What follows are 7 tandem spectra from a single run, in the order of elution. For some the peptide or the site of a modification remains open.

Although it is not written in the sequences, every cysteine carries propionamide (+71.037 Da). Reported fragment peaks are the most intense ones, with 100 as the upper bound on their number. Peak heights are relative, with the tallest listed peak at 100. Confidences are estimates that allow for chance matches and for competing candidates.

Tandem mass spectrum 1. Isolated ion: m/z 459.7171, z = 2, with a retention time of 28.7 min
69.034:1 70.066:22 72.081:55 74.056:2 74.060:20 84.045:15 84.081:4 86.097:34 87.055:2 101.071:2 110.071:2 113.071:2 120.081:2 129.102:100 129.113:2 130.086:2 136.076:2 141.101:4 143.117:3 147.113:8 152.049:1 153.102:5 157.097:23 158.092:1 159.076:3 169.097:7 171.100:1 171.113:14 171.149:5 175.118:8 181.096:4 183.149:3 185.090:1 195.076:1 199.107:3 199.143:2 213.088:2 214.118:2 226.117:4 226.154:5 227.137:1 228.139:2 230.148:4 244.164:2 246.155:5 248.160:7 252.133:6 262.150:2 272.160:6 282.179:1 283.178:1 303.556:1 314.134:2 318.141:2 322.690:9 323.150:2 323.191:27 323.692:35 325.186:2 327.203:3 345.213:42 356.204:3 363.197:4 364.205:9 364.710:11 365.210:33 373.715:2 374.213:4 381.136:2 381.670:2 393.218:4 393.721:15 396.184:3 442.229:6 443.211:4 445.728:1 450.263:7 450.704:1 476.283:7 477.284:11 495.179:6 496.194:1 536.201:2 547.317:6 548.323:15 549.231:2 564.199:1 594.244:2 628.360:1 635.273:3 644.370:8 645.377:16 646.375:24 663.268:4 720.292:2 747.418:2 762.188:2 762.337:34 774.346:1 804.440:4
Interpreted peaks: no assignments
Proposed peptides: no confident match
Several fragments fit a peptide of similar m/z: LGTPALTSR, charge 2, m/z 458.27; its peaks: b2 (171.113), y1 (175.118), y2 (262.150), b3 (272.160), y3 (363.197), y4 (476.283), y5 (547.317), y6 (644.370)

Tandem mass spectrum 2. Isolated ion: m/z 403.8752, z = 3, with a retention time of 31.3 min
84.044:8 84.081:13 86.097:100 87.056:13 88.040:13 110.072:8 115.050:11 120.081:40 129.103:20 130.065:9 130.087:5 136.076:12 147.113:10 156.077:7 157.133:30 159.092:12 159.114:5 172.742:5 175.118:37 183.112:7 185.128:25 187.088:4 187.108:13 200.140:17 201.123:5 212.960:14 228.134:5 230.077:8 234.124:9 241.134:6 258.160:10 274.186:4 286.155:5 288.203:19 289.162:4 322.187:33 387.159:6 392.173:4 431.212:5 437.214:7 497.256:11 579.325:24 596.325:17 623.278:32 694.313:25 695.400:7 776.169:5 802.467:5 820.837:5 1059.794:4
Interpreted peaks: y1 (175.118), y5 (596.325), imm. D (88.040), a2 (87.056), imm. W (159.092), y4 (497.256), b2 (115.050), imm. H (110.072), b3 (230.077), y6 (695.400), y2 (289.162)
Proposed peptides:
1. GGDVWVVAHNR - probable, 95%
Monoisotopic mass: 1208.6051 Da
Bonds covered: 7 of 10

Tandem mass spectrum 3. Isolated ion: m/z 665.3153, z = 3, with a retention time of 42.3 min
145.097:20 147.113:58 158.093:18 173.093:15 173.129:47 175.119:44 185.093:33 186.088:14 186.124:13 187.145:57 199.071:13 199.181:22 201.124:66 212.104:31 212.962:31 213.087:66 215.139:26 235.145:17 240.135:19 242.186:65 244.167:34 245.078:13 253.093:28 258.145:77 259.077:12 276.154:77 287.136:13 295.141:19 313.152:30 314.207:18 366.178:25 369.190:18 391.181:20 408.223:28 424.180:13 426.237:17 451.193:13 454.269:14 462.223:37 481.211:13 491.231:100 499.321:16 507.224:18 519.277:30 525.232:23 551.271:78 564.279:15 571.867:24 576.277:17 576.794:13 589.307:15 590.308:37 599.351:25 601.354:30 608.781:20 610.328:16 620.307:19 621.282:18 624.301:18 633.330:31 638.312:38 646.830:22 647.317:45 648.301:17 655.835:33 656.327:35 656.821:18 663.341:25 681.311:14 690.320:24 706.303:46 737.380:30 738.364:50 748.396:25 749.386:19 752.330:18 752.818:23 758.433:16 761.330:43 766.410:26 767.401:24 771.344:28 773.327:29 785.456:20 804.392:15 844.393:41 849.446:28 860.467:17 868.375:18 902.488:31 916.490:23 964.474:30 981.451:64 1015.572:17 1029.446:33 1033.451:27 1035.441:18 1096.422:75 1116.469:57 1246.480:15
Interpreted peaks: no assignments
Proposed peptides: not identified

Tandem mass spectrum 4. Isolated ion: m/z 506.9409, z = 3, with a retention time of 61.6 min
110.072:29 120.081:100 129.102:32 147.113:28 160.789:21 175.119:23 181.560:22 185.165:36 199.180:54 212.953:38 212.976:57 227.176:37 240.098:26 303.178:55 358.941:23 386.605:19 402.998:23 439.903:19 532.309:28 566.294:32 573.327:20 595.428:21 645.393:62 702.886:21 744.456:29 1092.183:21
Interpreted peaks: no assignments
Proposed peptides: no confident match

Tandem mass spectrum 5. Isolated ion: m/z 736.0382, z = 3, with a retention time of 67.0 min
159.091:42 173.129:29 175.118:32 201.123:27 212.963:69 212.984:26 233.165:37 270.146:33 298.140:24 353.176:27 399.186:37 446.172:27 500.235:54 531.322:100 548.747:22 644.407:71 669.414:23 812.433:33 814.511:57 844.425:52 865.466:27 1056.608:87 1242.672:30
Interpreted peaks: no assignments
Proposed peptides: unknown

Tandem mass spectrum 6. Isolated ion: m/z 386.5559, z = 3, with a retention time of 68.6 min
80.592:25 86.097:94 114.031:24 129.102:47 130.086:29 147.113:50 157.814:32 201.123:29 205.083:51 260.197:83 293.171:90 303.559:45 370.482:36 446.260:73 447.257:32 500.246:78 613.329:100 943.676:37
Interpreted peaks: b5 (613.329), imm. L/I (86.097), y2 (260.197), b4 (500.246), y4 (446.260), y1 (147.113), y1-H2O (129.102), a2 (201.123), y1-NH3 (130.086)
Proposed peptides:
1. DLRDLVADLK - probable, 95%
Monoisotopic mass: 1156.6452 Da
Bonds covered: 5 of 9

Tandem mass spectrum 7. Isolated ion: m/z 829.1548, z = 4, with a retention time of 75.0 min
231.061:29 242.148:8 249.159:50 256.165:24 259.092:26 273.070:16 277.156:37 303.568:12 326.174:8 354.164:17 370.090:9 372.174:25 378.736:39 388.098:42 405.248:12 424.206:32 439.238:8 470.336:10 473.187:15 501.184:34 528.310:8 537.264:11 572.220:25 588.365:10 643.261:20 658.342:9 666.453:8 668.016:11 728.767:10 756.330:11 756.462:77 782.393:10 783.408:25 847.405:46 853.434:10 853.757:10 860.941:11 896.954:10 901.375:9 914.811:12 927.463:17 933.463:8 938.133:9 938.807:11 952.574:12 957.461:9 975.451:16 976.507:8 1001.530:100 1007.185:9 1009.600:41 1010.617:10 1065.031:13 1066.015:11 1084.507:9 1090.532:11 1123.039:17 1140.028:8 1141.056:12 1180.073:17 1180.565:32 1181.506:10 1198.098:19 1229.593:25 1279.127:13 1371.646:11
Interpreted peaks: no assignments
Proposed peptides: no confident match

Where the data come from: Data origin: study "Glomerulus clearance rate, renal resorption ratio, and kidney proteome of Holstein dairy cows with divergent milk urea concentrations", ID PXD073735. Species of origin: Bos taurus. The sample: strain: German Holstein; material: kidney cortex and medulla; medium: total mixed ration, 15% crude protein. For digestion, trypsin was used. Instrument | Q Exactive HF.